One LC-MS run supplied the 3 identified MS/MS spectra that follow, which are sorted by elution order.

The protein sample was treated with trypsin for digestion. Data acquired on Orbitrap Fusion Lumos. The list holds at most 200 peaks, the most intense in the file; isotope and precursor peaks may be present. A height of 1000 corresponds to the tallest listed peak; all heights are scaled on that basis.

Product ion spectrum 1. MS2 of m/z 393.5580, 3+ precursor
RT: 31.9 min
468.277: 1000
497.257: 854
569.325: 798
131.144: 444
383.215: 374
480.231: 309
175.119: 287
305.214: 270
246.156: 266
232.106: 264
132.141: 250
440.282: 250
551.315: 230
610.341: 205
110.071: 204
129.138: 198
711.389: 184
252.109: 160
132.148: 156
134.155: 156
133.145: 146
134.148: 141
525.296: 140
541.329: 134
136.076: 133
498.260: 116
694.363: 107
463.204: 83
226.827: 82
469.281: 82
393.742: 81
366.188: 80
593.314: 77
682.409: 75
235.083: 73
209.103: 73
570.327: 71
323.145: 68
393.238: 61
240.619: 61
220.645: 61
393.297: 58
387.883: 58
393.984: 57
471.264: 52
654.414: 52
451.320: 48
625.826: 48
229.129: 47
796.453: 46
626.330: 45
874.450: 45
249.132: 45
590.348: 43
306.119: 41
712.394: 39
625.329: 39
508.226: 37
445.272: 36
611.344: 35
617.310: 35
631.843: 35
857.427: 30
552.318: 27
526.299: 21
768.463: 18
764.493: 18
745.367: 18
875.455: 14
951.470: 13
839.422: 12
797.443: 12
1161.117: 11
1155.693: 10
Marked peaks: 175.119 y1, 246.156 y2, 383.215 y3, 497.257 y4, 249.132 y4^2, 610.341 y5, 711.389 y6, 468.277 b1, 569.325 b2, 682.409 b3, 796.453 b4, 229.129 y2-NH3, 366.188 y3-NH3, 480.231 y4-NH3, 240.619 y4-NH3^2, 593.314 y5-NH3, 694.363 y6-NH3, 551.315 b2-H2O, 440.282 a1, 541.329 a2, 654.414 a3, 387.883 parent-NH3^3, 209.103 internal HA, 252.109 internal NH, 323.145 internal NHA, 110.071 imm. H, 136.076 imm. Y, 305.214 tag ion, 129.138 tag reporter, 131.144 tag reporter, 132.141 tag reporter, 132.148 tag reporter, 133.145 tag reporter, 134.148 tag reporter, 134.155 tag reporter, 469.281 b1 13C, 498.260 y4 13C, 552.318 b2-H2O 13C, 570.327 b2 13C, 611.344 y5 13C, 712.394 y6 13C
Best match: (+304.21)-YTINHAR - confident, 99%
Elemental formula: C46[13C]7H84N14[15N]2O14
Calculated monoisotopic mass: 1177.6528 Da
Error: -0.6 ppm
Cleavages seen: 6 of 6

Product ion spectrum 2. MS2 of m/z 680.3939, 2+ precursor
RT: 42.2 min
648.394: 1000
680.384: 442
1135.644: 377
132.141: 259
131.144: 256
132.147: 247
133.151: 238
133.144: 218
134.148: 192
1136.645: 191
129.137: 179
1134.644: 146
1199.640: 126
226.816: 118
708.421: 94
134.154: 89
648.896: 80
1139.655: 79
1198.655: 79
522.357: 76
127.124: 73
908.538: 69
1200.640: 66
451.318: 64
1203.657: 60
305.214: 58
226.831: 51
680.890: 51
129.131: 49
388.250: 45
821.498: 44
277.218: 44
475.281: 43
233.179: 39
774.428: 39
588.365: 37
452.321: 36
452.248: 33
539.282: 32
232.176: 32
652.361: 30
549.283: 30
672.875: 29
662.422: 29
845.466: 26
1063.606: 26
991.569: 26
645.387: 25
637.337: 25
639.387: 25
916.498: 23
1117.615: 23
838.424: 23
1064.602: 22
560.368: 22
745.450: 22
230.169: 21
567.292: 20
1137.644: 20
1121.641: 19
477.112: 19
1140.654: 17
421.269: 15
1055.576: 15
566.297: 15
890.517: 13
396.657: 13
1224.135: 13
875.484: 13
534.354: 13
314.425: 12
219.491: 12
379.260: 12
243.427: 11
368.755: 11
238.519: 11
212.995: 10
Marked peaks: 451.318 y1, 522.357 y2, 708.421 y4, 821.498 y5, 908.538 y6, 452.248 b1, 539.282 b2, 652.361 b3, 838.424 b5, 890.517 y6-H2O, 475.281 b2-CH4SO, 588.365 b3-CH4SO, 645.387 b4-CH4SO, 774.428 b5-CH4SO, 845.466 b6-CH4SO, 648.394 parent-CH4SO^2, 305.214 tag ion, 127.124 tag reporter, 129.131 tag reporter, 129.137 tag reporter, 131.144 tag reporter, 132.141 tag reporter, 132.147 tag reporter, 133.144 tag reporter, 133.151 tag reporter, 134.148 tag reporter, 134.154 tag reporter, 452.321 y1 13C, 648.896 parent-CH4SO^2 13C
Best match: (+304.21)-M(+15.99)SIGEAK(+304.21) - fairly confident, 90%
Elemental formula: C46[13C]14H104N10[15N]4O18S
Calculated monoisotopic mass: 1358.7725 Da
Error: +0.6 ppm
Cleavages seen: 5 of 6

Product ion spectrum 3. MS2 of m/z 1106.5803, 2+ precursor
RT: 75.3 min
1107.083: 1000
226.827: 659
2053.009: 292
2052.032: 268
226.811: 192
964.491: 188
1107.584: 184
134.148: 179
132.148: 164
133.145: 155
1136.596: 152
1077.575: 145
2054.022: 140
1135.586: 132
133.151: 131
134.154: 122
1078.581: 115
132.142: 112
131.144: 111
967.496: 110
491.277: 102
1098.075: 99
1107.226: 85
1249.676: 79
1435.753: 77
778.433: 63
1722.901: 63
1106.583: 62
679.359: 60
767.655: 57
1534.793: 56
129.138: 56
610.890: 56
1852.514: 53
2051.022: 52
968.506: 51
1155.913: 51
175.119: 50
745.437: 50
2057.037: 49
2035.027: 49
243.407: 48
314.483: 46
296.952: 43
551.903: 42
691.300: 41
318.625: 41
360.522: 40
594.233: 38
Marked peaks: 175.119 y1, 967.496 y8, 1135.586 y10, 491.277 b2, 679.359 b4, 778.433 b5, 964.491 b7, 1077.575 b8, 1098.075 parent-NH3^2, 1106.583 parent^2, 129.138 tag reporter, 131.144 tag reporter, 132.142 tag reporter, 132.148 tag reporter, 133.145 tag reporter, 133.151 tag reporter, 134.148 tag reporter, 134.154 tag reporter, 968.506 y8 13C, 1078.581 b8 13C, 1136.596 y10 13C
Best match: (+304.21)-GETSVGELPAPGSLYFQR - fairly confident, 90%
Elemental formula: C93[13C]7H155N23[15N]2O31
Calculated monoisotopic mass: 2211.1496 Da
Error: -1.6 ppm
Cleavages seen: 7 of 17